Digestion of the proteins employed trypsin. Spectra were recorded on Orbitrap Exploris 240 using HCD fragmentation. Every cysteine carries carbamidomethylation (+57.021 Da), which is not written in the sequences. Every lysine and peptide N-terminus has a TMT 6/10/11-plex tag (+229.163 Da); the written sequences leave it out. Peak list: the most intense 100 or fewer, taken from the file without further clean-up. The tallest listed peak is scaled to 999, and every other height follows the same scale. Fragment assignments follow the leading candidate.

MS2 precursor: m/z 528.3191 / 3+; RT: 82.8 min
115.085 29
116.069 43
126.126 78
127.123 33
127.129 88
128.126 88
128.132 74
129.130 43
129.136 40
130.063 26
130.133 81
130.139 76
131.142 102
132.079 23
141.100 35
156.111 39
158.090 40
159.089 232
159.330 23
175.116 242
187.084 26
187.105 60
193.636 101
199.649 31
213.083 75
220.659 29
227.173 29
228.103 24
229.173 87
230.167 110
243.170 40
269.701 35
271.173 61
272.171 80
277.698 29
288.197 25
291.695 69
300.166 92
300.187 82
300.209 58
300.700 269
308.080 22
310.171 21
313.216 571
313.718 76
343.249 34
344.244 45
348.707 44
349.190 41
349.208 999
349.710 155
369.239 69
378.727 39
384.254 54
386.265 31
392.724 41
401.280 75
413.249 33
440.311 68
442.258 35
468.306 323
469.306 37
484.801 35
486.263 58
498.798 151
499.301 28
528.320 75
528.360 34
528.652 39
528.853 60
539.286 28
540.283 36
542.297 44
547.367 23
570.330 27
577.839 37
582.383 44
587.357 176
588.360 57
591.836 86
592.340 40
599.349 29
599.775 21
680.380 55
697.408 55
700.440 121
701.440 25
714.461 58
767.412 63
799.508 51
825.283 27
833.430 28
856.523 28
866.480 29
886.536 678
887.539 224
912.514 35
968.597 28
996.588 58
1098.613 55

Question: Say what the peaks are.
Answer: 175.12 (y1 +R), 288.20 (y2 +L), 401.28 (y3 +L), 587.36 (y4 +W), 700.44 (y5 +L), 799.51 (y6 +V), 886.54 (y7 +S), 1098.61 (y9 +PN(deam)), 599.35 (y10++ +V), 386.27 (b1 +R), 193.64 (b1++), 243.17 (b2++ +V), 582.38 (b3 +P), 291.70 (b3++), 697.41 (b4 +N(deam)), 349.21 (b4++), 392.72 (b5++ +S), 442.26 (b6++ +V), 996.59 (b7 +L), 498.80 (b7++), 591.84 (b8++ +W), 158.09 (y1-NH3), 271.17 (y2-NH3), 384.25 (y3-NH3), 570.33 (y4-NH3), 468.31 (b2-NH3), 680.38 (b4-NH3), 767.41 (b5-NH3), 866.48 (b6-NH3), 968.60 (a7), 528.32 (prec+++), 187.11 (internal SV), 213.08 (internal PN(deam)), 227.17 (internal LL), 272.17 (internal LW-CO), 300.17 (internal LW), 300.19 (internal SVL), 413.25 (internal LWL), 486.26 (internal SVLW), 159.09 (imm. W), 230.17 (cleaved tag), 126.13 (reporter ion), 127.12 (reporter ion), 127.13 (reporter ion), 128.13 (reporter ion), 128.13 (reporter ion), 129.13 (reporter ion), 129.14 (reporter ion), 130.13 (reporter ion), 130.14 (reporter ion), 131.14 (reporter ion), 349.71 (b4++ isotope), 469.31 (b2-NH3 isotope), 499.30 (b7++ isotope), 528.65 (prec+++ isotope), 588.36 (y4 isotope), 592.34 (b8++ isotope), 701.44 (y5 isotope), 887.54 (y7 isotope)

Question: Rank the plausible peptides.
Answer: RVPN(deam)SVLWLLR
Match confidence: 99%
Other candidates: n/a

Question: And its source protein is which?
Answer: UDP-N-acetylglucosamine--peptide N-acetylglucosaminyltransferase 110 kDa subunit (Ogt, Q8CGY8), residues 867 to 877.

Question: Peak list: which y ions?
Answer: y1, y2, y3, y4, y5, y6, y7, y9 and y10.

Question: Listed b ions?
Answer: b1, b2, b3, b4, b5, b6, b7 and b8.

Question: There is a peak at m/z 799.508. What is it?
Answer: The peak at m/z 799.508 is the ion y6, which here means the last 6 residues (VLWLLR), charge 1+.